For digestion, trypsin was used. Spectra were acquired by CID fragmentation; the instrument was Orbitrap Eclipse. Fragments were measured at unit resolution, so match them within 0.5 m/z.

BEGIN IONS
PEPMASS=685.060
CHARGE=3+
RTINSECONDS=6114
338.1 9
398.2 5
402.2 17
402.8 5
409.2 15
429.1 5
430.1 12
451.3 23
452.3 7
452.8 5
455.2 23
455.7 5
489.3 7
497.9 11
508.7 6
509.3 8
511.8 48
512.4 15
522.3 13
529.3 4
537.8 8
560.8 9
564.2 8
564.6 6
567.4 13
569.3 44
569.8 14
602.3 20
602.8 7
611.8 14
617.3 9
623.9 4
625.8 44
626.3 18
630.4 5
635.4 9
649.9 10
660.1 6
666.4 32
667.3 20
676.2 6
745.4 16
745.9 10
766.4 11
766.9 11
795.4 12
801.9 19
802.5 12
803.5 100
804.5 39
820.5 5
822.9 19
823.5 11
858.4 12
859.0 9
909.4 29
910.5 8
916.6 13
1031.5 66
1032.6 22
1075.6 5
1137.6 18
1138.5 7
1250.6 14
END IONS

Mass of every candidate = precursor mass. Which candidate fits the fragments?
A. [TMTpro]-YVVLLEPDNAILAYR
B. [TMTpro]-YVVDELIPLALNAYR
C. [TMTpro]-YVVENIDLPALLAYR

Pick C, [TMTpro]-YVVENIDLPALLAYR.

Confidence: near certain, 99%
Fragment matches: y2+ at 338.1; y3+ at 409.2; y4+ at 522.3; y5+ at 635.4; y7+ at 803.5; y7++ at 402.2; y8+ at 916.6; y9+ at 1031.5; b2+ at 567.4; b3+ at 666.4; b4+ at 795.4; b4++ at 398.2; b5+ at 909.4; b6++ at 511.8; b7+ at 1137.6; b7++ at 569.3; b8+ at 1250.6; b8++ at 625.8; b11++ at 766.4; b12++ at 822.9; b13++ at 858.4; y7+ iso1 at 804.5; b5+ iso1 at 910.5; y9+ iso1 at 1032.6; b7+ iso1 at 1138.5